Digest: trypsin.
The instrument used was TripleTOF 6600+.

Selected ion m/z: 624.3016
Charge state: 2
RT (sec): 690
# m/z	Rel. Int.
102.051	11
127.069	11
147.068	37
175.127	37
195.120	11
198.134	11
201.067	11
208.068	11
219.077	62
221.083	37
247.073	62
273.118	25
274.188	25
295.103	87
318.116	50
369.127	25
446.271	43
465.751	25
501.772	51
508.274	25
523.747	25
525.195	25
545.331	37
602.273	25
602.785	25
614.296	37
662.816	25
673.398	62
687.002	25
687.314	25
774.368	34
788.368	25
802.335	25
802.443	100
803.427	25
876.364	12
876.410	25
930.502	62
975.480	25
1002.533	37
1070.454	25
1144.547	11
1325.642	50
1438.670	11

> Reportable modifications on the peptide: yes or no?
The answer is no.

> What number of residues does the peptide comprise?
Residue count: 11.

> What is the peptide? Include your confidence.
#1 DMAQEQVTAVR (prob. 0.90)

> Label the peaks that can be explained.
y2+ 274.188; y4+ 446.271; y5+ 545.331; y6+ 673.398; y7+ 802.443; y8+ 930.502; y8++ 465.751; b2+ 247.073; b3+ 318.116; b7+ 802.335; a2+ 219.077

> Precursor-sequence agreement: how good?
m/z (calc) = 624.3061; error = -7.2 ppm.

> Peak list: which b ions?
b2, b3 and b7.

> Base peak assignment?
Ion y7+ is the peak at m/z 802.443: the last 7 residues (EQVTAVR), charge 1+.

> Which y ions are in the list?
y2, y4, y5, y6, y7 and y8.